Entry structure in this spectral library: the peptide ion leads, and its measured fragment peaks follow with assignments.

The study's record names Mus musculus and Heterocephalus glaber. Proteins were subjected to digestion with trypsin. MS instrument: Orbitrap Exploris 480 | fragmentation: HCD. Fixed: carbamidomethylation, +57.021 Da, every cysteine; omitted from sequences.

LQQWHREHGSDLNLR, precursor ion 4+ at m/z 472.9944
110.072 [156] Imm-H
131.118 [165]
159.092 [91] Imm-W
175.119 [212] y1
227.923 [107]
227.955 [328]
242.150 [113] b2
288.203 [211] y2
385.220 [94] y3-NH3
402.246 [569] y3
413.215 [124]
415.199 [138]
479.228 [152]
493.224 [92]
501.580 [85]
515.331 [328] y4
538.264 [122]
538.596 [154]
543.939 [254]
544.271 [498]
549.942 [82] y13³⁺
558.741 [91]
575.277 [84]
575.606 [114]
580.954 [331]
581.279 [373]
586.626 [376]
586.956 [999]
590.302 [82] y10-NH3²⁺
598.806 [204] y10²⁺
622.767 [170]
630.363 [183] y5
658.832 [107] y11-NH3²⁺
667.339 [420] y11²⁺
687.817 [307] b11²⁺
717.388 [92] y6
736.328 [90]
751.869 [87] y12-NH3²⁺
760.379 [242] y12²⁺
774.411 [318] y7
Certainty: very high

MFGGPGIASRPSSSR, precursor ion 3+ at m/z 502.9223
120.081 [106] Imm-F
129.102 [61]
131.082 [28]
175.119 [62] y1
186.125 [35]
206.100 [116]
227.923 [26]
227.955 [70]
251.121 [348] a2
261.157 [43]
269.125 [29] int. GGPG
272.171 [26]
279.117 [48] b2
306.121 [28]
371.204 [24]
372.194 [58]
389.213 [29]
424.223 [40] y8²⁺
454.136 [24]
482.206 [46]
488.287 [32]
509.275 [40] y10²⁺
527.172 [25]
533.268 [65] y5
549.293 [40] y11-NH3²⁺
557.802 [171] y11²⁺
585.304 [29]
586.314 [160] y12²⁺
602.328 [88]
605.819 [48] y13-H2O²⁺
606.313 [42] y13-NH3²⁺
614.824 [999] y13²⁺
679.850 [24] y14-NH3²⁺
688.359 [432] y14²⁺
690.409 [34]
693.352 [33]
759.373 [37] y7-NH3
830.411 [99] y8-NH3
846.492 [34]
1000.519 [28] y10-NH3
Certainty: very high

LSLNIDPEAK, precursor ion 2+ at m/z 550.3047
110.072 [125]
120.081 [137]
129.102 [160] y1-H2O
130.086 [48] y1-NH3
136.076 [102]
147.114 [83] y1
169.097 [68]
173.129 [309] a2
183.114 [68] b2-H2O
183.150 [73]
200.140 [96] y2-H2O
201.123 [205] b2
211.107 [37]
211.145 [49]
218.151 [220] y2
227.105 [66] int. PE
227.944 [404]
228.134 [177] int. LN
296.198 [92] b3-H2O
298.139 [73] int. PEA
315.167 [46] int. SLN
343.162 [41] int. NID
347.192 [39] y3
423.222 [63]
428.252 [50] b4
444.247 [999] y4
456.243 [44]
494.253 [100]
559.270 [233] y5
560.282 [50]
591.314 [162]
672.356 [141] y6
769.368 [97] y7-NH3
777.351 [142]
786.404 [488] y7
797.366 [48]
890.441 [102]
899.489 [183] y8
969.489 [51] y9-NH3
986.516 [193] y9
Certainty: very high